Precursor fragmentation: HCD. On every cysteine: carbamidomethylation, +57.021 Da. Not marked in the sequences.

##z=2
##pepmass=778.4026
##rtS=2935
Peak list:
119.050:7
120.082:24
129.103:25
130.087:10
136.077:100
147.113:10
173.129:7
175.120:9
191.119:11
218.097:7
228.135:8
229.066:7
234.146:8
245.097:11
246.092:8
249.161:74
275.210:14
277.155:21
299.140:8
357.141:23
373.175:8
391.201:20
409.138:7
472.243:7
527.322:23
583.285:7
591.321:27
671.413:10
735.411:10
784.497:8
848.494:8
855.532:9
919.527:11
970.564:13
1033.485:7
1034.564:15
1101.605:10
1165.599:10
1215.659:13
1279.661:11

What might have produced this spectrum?
1) YLNMDAIM[+15.9949]EAIKK (99%)

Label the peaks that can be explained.
129.103 y1-H2O, 130.087 y1-NH3, 136.077 immonium Y, 147.113 y1, 218.097 int NM-CO, 228.135 int LN, 246.092 int NM, 249.161 a2, 275.210 y2, 277.155 b2, 391.201 b3, 671.413 y6-CH4SO, 735.411 y6, 784.497 y7-CH4SO, 848.494 y7, 855.532 y8-CH4SO, 919.527 y8, 970.564 y9-CH4SO, 1034.564 y9, 1101.605 y10-CH4SO, 1165.599 y10, 1279.661 y11

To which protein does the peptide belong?
Propionyl-CoA carboxylase alpha chain, mitochondrial (PCCA, P05165), residues 121 to 133.

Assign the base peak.
Peak m/z 136.077 -> immonium Y: the immonium ion of tyrosine.

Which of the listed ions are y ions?
y1, y2, y6, y7, y8, y9, y10 and y11.